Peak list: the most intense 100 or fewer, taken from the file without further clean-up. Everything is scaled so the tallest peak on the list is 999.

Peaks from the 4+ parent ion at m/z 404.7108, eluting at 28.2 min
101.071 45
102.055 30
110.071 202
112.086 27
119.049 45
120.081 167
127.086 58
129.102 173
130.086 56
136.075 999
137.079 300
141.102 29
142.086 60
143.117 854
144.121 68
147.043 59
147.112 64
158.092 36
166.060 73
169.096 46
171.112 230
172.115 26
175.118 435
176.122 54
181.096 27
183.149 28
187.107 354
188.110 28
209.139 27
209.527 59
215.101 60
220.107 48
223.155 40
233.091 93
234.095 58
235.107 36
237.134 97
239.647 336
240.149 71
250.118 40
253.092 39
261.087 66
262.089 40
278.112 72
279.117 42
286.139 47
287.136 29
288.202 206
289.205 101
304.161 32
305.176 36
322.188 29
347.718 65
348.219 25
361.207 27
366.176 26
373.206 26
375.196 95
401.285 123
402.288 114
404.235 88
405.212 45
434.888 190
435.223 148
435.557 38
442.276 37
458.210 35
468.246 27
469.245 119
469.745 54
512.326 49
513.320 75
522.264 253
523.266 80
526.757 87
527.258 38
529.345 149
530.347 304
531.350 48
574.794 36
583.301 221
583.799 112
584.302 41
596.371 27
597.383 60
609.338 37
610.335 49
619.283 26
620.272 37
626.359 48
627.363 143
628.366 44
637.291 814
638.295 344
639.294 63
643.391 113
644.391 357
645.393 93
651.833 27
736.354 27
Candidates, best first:
1. DVVHIDSEKDFRR (confident)
Explained intensity: 26%; Bonds covered: 8 of 12; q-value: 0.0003; Protein match: Protein disulfide-isomerase A5 (Pdia5, Q921X9); Position in protein: 150-162; Neutral mass: 1614.814 Da; Order taken from the database: D1-V2, S7-E8, K9-D10, F11-R12
Fragment annotation: {"102.055": "imm(E)", "110.071": "imm(H)", "112.086": "imm(R-NH3)", "120.081": "imm(F)", "158.092": "y1-NH3", "175.118": "y1", "176.122": "y1 iso1", "187.107": "a2", "188.110": "a2 iso1", "215.101": "b2", "239.647": "y3^2+", "240.149": "y3^2+ iso1", "361.207": "y5^2+", "366.176": "HID internal", "434.888": "y10^3+", "435.223": "y10^3+ iso1", "435.557": "y10^3+ iso2", "469.245": "y7^2+", "469.745": "y7^2+ iso1", "526.757": "y8^2+", "527.258": "y8^2+ iso1", "574.794": "y9-NH3^2+", "583.301": "y9^2+", "583.799": "y9^2+ iso1", "584.302": "y9^2+ iso2", "651.833": "y10^2+"}

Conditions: Taxonomy: Mus musculus. Experimental condition: material: primary hepatocytes; genotype: overexpression of human CHCHD2 (adenovirus); extract: co-immunoprecipitation eluate. Protein digestion was performed with trypsin. Acquisition was done on Q Exactive HF.